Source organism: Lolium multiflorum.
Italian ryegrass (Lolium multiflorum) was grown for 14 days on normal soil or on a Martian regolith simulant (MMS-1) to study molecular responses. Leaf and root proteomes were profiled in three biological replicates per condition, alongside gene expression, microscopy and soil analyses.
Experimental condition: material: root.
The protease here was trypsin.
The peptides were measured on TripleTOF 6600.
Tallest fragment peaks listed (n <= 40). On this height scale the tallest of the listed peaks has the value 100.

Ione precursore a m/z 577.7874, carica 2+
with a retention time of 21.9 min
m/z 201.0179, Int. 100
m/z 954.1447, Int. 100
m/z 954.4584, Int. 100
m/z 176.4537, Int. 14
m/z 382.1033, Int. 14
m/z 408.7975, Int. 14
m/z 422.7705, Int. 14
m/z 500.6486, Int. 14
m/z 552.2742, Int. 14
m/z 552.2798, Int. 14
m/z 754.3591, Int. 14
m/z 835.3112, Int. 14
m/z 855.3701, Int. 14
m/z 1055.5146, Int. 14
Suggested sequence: VTVTSDGNFSK
Confidence: high, 99%
Other possibilities: none close
Mods: none; Calculated monoisotopic mass: 1153.5615 Da; Mass error: -1.1 ppm; Intensity explained: 34%; Measured neutral mass: 1153.560 Da; Residues the ladder does not order: S5-D6, G7-K11
Peak assignments:
552.2798,y_5
754.3591,y_7 +SD
855.3701,y_8 +T
954.4584,y_9 +V
1055.5146,y_10 +T